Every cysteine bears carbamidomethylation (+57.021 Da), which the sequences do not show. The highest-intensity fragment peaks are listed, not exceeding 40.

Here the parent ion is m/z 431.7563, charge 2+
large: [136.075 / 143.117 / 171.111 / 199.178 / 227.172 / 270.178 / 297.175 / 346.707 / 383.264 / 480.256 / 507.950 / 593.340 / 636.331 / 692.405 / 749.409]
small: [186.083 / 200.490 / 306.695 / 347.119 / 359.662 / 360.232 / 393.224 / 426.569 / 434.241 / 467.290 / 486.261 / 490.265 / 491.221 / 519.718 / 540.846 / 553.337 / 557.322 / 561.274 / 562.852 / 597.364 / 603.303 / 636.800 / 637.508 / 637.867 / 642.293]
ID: GIVISFAR
P(correct): 85%
Chemical formula: C40H67N11O10
Share of listed intensity explained: 40%
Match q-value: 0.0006
Source protein: Peroxisomal bifunctional enzyme (EHHADH, Q08426)
Protein positions: 311-318
Taxon: Homo sapiens
Measured neutral mass: 861.498 Da
Annotation:
- 143.117: a2
- 171.111: b2
- 270.178: b3
- 297.175: y5 2+
- 346.707: y6 2+
- 383.264: b4
- 393.224: y3
- 480.256: y4
- 593.340: y5
- 692.405: y6

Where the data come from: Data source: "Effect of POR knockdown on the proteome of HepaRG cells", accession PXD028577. Sampled organism(s): Homo sapiens. Conditions of this sample: strain: HepaRG; material: differentiated HepaRG cells; genotype: vector control. Digest: trypsin. The mass spectrometer used for acquisition was 6550 iFunnel Q-TOF LC/MS.